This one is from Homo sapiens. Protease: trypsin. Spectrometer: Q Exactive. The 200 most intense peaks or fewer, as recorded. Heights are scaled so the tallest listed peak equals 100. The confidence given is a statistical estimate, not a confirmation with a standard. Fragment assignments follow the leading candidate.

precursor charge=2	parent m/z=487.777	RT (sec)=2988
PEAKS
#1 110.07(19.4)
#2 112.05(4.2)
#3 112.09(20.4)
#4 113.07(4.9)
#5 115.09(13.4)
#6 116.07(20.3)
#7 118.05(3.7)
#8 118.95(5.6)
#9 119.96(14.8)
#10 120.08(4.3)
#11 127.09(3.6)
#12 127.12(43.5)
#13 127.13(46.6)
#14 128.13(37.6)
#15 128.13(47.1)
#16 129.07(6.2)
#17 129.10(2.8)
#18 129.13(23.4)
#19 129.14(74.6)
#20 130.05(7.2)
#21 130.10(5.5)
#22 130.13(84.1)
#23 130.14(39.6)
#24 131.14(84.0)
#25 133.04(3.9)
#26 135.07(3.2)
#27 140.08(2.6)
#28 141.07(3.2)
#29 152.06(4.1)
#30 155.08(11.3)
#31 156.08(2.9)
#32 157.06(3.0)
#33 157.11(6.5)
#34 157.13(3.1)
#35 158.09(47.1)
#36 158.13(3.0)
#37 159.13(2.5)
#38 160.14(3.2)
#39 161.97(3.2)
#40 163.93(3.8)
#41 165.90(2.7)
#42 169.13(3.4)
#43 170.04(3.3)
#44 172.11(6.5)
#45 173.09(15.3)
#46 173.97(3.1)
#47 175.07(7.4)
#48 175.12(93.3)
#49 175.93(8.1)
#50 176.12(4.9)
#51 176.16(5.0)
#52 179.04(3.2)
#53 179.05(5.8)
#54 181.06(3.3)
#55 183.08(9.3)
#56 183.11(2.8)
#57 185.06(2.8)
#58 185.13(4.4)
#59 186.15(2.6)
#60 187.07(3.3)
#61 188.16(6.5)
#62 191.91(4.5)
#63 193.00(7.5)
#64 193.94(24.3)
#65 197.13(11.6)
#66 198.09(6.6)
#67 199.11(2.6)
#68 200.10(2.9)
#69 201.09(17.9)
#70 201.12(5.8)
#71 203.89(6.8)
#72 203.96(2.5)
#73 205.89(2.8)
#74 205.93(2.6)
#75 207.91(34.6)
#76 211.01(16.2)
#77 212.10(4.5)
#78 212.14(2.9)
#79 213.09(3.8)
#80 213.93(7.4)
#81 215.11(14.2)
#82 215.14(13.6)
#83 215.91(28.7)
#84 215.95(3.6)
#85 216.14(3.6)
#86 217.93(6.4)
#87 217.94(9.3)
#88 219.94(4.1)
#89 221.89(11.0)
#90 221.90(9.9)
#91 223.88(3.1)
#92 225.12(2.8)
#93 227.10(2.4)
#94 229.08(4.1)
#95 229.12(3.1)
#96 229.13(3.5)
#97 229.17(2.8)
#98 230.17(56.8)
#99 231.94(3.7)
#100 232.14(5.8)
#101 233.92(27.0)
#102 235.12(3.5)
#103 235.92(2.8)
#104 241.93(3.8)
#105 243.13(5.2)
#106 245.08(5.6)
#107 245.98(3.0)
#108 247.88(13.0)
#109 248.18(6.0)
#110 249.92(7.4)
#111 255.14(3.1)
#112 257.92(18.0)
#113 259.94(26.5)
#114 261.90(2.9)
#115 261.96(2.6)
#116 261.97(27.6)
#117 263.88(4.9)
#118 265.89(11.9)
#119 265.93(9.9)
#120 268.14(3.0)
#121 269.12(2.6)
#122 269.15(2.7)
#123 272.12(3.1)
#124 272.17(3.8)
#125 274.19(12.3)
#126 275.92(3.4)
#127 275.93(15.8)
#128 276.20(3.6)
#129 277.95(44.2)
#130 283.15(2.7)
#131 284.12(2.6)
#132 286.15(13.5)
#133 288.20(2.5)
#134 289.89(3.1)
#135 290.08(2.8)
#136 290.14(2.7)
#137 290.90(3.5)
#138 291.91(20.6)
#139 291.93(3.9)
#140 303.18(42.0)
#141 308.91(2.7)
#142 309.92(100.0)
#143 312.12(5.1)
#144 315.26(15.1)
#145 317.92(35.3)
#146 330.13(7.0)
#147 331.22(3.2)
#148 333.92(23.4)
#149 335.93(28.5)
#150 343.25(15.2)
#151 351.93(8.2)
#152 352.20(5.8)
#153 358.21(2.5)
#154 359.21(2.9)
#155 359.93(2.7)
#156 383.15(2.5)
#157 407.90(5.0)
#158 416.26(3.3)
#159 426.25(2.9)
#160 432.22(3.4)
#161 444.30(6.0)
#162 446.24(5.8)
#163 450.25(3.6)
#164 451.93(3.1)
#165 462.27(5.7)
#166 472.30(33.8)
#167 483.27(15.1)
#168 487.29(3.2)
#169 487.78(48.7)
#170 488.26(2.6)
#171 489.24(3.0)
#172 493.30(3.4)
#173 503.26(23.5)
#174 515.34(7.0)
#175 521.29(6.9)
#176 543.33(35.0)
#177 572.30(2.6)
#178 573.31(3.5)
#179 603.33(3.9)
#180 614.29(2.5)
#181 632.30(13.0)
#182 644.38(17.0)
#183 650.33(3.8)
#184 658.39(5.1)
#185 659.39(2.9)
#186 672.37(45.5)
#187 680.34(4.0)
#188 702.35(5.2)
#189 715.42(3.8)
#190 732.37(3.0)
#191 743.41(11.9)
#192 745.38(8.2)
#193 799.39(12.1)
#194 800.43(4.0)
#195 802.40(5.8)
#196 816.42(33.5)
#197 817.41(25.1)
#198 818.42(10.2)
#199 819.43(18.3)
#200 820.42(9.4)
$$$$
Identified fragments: 175.12 is y1; 232.14 is y2; 303.18 is y3; 432.22 is y4; 503.26 is y5; 632.30 is y6; 343.25 is b1; 472.30 is b2; 543.33 is b3; 672.37 is b4; 743.41 is b5; 800.43 is b6; 157.11 is y1-H2O; 158.09 is y1-NH3; 215.11 is y2-NH3; 286.15 is y3-NH3; 614.29 is y6-H2O; 315.26 is a1; 444.30 is a2; 515.34 is a3; 644.38 is a4; 715.42 is a5; 487.78 is precursor^2; 272.12 is int(AEA); 312.12 is int(EAE-H2O); 330.13 is int(EAE); 112.09 is R-NH3 immonium; 230.17 is cleaved tag; 127.12 is reporter; 127.13 is reporter; 128.13 is reporter; 128.13 is reporter; 129.13 is reporter; 129.14 is reporter; 130.13 is reporter; 130.14 is reporter; 131.14 is reporter; 176.12 is y1 iso1
ID: [TMT6plex]-LEAEAGR
Estimated probability: 0.99
Calculated monoisotopic mass: 973.5395 Da
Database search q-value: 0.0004
Residues whose order the peaks leave open: none